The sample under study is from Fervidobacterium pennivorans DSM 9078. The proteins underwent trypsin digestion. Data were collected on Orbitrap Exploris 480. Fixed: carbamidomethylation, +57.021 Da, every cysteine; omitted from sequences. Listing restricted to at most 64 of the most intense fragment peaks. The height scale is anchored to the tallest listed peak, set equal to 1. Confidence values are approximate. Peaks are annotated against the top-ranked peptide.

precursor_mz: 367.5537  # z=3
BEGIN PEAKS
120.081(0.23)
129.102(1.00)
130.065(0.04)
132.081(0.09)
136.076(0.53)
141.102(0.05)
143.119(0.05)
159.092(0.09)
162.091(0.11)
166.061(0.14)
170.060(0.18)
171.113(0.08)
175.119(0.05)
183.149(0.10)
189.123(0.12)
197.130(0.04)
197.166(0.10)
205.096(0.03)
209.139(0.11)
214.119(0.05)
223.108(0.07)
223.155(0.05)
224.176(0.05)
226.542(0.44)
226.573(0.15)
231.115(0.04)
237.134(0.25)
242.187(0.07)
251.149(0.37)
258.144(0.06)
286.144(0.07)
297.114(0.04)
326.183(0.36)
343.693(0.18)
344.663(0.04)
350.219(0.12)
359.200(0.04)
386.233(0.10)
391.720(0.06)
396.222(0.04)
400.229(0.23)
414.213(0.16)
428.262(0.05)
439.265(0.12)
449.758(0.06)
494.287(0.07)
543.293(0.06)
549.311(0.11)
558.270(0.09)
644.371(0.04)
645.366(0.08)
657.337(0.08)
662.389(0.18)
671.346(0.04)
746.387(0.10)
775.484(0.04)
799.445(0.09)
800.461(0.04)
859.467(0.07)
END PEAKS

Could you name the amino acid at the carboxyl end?
Alanine, symbol A.

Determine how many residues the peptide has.
It has 10 residues.

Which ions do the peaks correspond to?
189.123 [y2], 326.183 [y3], 439.265 [y4], 746.387 [y7], 859.467 [y8], 494.287 [y9++], 242.187 [b2], 662.389 [b6], 775.484 [b7], 171.113 [y2-H2O], 671.346 [y6-H2O], 224.176 [b2-H2O], 644.371 [b6-H2O], 645.366 [b6-NH3], 258.144 [int LGS], 350.219 [int IHV], 414.213 [int YIH], 136.076 [imm Y]

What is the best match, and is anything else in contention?
IKLGSYIHVA (very strong, 99%)

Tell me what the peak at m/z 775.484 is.
m/z 775.484 = b7; the first 7 residues (IKLGSYI), charge 1+.